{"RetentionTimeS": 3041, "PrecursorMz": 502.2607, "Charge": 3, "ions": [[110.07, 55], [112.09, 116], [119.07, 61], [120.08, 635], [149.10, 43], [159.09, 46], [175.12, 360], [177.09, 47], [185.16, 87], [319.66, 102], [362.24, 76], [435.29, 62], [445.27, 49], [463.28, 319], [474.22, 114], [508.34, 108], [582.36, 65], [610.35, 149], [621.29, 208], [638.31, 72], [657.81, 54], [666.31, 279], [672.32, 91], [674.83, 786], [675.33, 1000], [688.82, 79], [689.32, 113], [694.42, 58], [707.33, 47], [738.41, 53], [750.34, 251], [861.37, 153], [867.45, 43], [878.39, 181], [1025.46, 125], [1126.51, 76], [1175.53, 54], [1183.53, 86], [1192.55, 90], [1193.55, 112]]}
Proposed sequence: [+304.2071]-GTFQEFC[+57.0215]RR
Conf.: 99%
PTMs: a TMTpro tag on the N-terminus and carbamidomethylation on C7 | Precursor mass error: +1.7 ppm | Bonds covered: 6 of 8 | Precursor neutral mass: 1503.760 Da | Stretches of unproven order: F6-R8
What each peak is:
m/z 112.09: Imm-R-NH3
m/z 120.08: Imm-F
m/z 175.12: y1
m/z 319.66: y4++
m/z 362.24: b1
m/z 435.29: a2
m/z 445.27: b2-H2O
m/z 463.28: b2
m/z 474.22: y3-NH3
m/z 582.36: a3
m/z 610.35: b3
m/z 621.29: y4-NH3
m/z 738.41: b4
m/z 750.34: y5-NH3
m/z 867.45: b5
m/z 878.39: y6-NH3
m/z 1025.46: y7-NH3
m/z 1126.51: y8-NH3

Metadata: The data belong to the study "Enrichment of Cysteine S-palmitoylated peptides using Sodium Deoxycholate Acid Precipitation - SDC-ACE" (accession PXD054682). The study covers Acyrthosiphon pisum and Mus musculus. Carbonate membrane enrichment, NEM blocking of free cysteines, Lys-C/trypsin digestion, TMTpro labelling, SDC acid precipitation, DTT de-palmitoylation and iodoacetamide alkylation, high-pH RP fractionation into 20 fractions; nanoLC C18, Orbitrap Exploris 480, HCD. Recorded for this sample: material: tissue membrane protein fraction (pooled TMT mix of six tissues); tmt channels: kidney, heart, brain, liver, brown adipose tissue, white adipose tissue (2 replicates each), tissue mixture; extract: SDC-ACE enriched de-palmitoylated peptides; method: TMTpro labelling, high pH RP fractionation, Orbitrap Exploris 480, HCD; fraction: high pH fraction 05. Peptides were produced with trypsin as the protease. Fragmentation: HCD.